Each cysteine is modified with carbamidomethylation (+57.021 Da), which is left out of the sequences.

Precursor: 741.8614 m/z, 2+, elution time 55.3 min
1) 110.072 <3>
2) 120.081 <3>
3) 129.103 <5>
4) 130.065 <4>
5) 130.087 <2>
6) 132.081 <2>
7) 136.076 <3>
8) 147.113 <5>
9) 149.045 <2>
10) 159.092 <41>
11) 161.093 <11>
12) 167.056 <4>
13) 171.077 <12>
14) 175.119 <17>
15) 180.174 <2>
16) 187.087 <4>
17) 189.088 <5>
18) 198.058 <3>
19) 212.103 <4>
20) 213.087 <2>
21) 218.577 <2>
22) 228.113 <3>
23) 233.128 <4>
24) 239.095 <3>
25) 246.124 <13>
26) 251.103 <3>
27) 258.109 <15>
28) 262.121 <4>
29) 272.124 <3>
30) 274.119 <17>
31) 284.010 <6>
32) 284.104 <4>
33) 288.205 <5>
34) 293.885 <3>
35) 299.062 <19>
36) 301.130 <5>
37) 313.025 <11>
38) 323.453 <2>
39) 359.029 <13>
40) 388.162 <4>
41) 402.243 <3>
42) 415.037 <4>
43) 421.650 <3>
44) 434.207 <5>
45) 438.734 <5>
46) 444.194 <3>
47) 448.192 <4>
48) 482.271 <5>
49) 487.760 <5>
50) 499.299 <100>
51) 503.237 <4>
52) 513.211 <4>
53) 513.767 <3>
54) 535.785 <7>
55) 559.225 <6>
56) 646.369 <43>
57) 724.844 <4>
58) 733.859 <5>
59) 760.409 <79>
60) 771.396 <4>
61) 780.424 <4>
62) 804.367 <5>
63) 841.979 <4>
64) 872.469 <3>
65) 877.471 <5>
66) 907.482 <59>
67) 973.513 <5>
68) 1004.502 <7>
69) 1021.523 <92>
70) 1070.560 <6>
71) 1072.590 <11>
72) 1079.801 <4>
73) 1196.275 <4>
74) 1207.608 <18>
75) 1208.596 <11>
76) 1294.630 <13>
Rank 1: TSSWNFNFPNIR (very strong)
Modifications: none
Precursor error: +2.1 ppm
Matched intensity: 71%
Residues the ladder does not order: T1-S2
Ions assigned: y1 (175.119), y2 (288.205), y3 (402.243), y4 (499.299), y5 (646.369), y6 (760.409), y7 (907.482), y8 (1021.523), y9 (1207.608), y10 (1294.630), b2 (189.088), y4-NH3 (482.271), y8-NH3 (1004.502), b2-H2O (171.077), b3-H2O (258.109), b4-H2O (444.194), b5-NH3 (559.225), a2 (161.093), internal PN (212.103), internal SW-CO (246.124), internal NF (262.121), internal SW (274.119), internal WN (301.130), internal SWN (388.162), imm F (120.081), imm W (159.092)

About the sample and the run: Species of origin: Homo sapiens. Fragmented by HCD.